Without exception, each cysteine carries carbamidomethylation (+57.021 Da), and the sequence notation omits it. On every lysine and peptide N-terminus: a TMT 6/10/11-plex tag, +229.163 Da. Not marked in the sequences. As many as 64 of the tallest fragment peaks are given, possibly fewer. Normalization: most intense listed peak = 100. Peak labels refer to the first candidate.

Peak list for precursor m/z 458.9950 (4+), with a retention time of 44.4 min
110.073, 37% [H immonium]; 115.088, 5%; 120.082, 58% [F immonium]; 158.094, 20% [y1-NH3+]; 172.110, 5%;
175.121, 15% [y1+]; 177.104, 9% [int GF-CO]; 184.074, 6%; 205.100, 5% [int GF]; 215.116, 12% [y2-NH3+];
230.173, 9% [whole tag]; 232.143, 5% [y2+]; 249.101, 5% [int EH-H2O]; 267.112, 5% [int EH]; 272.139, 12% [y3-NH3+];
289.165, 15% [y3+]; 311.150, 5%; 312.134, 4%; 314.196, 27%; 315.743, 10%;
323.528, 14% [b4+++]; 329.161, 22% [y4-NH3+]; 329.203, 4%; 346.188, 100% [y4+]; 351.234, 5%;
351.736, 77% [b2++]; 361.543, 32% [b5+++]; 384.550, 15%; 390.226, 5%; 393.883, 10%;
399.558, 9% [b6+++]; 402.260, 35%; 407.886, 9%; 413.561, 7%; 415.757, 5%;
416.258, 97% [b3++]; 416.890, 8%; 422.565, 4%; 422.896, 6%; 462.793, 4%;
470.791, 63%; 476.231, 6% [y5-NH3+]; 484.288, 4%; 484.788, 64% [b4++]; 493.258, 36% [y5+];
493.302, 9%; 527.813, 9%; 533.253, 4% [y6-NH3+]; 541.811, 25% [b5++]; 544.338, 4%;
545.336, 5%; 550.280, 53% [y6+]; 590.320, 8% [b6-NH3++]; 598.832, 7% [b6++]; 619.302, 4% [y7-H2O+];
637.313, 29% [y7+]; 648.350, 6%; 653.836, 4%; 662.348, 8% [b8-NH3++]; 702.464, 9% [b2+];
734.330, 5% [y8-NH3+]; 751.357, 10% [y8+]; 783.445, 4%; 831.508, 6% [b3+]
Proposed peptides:
1. KDEHNNSGFGGGR [0.99]
Modifications: only the fixed ones | Molecular formula: C71[13C]8H123N23[15N]2O25 | Calculated mass: 1831.9331 Da | Mass error: +9.7 ppm | Bond coverage: 11 of 12 | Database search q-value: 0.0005 | Order not shown by the fragments: K1-D2

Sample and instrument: Species sampled: Desulfitobacterium hafniense DCB-2. Conditions of this sample: strain: DCB-2; material: cells; extract: OFF-Gel peptide fraction; fraction: 09. Protease for the digest: trypsin. Fragmentation was carried out by HCD, with Orbitrap Fusion Lumos as the instrument.